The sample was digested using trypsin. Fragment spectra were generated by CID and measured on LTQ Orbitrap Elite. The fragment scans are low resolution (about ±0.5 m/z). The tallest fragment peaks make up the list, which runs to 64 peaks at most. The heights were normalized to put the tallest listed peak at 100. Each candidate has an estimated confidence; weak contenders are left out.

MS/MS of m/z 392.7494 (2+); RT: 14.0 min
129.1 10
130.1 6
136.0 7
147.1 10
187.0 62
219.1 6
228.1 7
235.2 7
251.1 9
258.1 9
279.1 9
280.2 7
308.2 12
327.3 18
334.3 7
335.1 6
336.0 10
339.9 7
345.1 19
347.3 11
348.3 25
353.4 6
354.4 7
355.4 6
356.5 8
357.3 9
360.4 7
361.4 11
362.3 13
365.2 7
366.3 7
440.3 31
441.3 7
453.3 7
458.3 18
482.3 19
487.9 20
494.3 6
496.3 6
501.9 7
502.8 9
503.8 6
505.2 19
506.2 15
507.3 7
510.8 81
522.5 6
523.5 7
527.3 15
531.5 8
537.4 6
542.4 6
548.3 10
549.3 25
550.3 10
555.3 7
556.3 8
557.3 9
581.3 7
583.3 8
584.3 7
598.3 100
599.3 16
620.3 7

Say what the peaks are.
b6 = 598.3, y2 = 187.0, b4 = 440.3, y4 = 345.1, b3 = 327.3, y5 = 458.3, b6 M+1 = 599.3, b5 = 527.3, y6 = 557.3, y3 = 258.1, b6-NH3 = 581.3, b2 = 228.1, b4 M+1 = 441.3

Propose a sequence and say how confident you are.
* KVVISAPA - 0.99

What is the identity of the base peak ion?
The signal at m/z 598.3 corresponds to b6, namely the first 6 residues (KVVISA), charge 1+.

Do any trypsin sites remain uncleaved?
n = 1; after K1.

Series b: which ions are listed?
b2, b3, b4, b5 and b6.